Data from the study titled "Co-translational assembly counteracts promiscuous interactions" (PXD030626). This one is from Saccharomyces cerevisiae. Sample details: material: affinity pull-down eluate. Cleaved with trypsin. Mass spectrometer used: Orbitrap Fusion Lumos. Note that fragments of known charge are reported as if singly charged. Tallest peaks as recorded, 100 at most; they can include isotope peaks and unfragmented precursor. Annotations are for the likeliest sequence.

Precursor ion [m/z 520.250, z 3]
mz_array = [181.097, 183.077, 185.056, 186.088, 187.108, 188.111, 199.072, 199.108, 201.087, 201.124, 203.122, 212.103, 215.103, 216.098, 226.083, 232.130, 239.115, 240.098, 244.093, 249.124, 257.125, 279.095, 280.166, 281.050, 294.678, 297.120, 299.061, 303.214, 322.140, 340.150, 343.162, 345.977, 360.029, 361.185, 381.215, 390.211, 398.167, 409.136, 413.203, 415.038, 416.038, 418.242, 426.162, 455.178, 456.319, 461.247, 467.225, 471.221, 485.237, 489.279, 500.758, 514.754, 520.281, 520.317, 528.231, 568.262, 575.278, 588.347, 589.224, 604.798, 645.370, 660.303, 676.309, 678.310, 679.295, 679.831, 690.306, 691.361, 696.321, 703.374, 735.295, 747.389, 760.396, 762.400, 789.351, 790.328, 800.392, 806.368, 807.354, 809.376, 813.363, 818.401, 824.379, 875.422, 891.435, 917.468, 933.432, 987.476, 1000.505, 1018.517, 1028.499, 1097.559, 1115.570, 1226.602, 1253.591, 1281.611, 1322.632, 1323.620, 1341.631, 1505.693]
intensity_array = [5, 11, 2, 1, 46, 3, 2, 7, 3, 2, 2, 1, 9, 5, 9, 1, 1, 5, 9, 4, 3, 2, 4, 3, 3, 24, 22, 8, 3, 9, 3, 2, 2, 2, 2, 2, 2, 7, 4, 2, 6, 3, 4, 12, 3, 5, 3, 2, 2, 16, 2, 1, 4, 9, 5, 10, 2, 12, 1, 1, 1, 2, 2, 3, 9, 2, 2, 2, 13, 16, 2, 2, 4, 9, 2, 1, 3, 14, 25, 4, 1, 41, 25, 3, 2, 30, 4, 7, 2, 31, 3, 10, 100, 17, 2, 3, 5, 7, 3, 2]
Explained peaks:
303.214 y2
418.242 y3
489.279 y4
588.347 y5
294.678 y5²⁺
703.374 y6
818.401 y7
917.468 y8
1018.517 y9
1115.570 y10
679.831 y12²⁺
201.087 b2
800.392 y7-H2O
1000.505 y9-H2O
500.758 y9-H2O²⁺
1097.559 y10-H2O
1226.602 y11-H2O
1341.631 y12-NH3
183.077 b2-H2O
297.120 b3-H2O
426.162 b4-H2O
181.097 internal PT-H2O
186.088 internal AN
187.108 internal VD-CO
199.108 internal PT
201.124 internal TV
215.103 internal VD
216.098 internal NE-CO
226.083 internal NE-H2O
244.093 internal NE
413.203 internal PTVD
528.231 internal PTVDD
188.111 internal VD-CO+i
ID: EANEPTVDDVADRK
Reliability: confident, 99%
Next best: none
Modifications: none | Elemental formula: C63H103N19O27 | Monoisotopic mass: 1557.7271 Da | Protein: Uncharacterized protein YPR148C (YPR148C, Q06523) | Residues: 338-351 | Species: Saccharomyces cerevisiae | Precursor neutral mass: 1557.728 Da | Residues the ladder does not order: E1-A2, N3-E4, R13-K14